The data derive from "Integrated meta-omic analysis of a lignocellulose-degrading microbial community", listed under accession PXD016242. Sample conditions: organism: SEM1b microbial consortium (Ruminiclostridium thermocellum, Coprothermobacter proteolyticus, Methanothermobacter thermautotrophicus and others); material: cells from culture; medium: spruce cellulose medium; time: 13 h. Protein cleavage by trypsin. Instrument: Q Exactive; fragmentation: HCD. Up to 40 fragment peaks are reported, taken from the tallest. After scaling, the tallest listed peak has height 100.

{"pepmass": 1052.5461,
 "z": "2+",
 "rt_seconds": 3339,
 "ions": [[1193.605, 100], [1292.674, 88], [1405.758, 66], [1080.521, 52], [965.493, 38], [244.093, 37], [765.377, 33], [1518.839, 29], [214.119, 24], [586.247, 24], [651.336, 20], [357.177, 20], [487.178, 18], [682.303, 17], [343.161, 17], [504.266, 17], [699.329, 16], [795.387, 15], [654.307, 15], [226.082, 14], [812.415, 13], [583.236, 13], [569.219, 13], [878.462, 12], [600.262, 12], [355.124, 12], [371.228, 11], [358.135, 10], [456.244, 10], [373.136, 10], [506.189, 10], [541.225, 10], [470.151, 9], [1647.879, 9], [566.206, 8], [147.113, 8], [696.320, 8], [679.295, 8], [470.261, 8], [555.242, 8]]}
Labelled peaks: 1193.605 (y10) | 1292.674 (y11) | 1405.758 (y12) | 1080.521 (y9) | 965.493 (y8) | 244.093 (int(NE)) | 765.377 (y6) | 1518.839 (y13) | 214.119 (b2) | 586.247 (b5) | 651.336 (y5) | 357.177 (int(NEL)) | 487.178 (int(NENE)) | 682.303 (b6-NH3) | 343.161 (b3) | 504.266 (y4) | 699.329 (b6) | 795.387 (b7-NH3) | 226.082 (int(NE-H2O)) | 812.415 (b7) | 569.219 (b5-NH3) | 878.462 (y7) | 355.124 (int(ENE-H2O)) | 371.228 (y3-H2O) | 358.135 (int(NEN)) | 373.136 (int(ENE)) | 506.189 (int(NFDE)) | 1647.879 (y14) | 147.113 (y1) | 470.261 (int(NELL))
Ranking:
- VNENELLVLDSLNFDEIK [99%]
Molecular formula: C93H150N22O33 | Precursor mass error: +1.9 ppm | Residues whose order the peaks leave open: V1-N2, D15-I17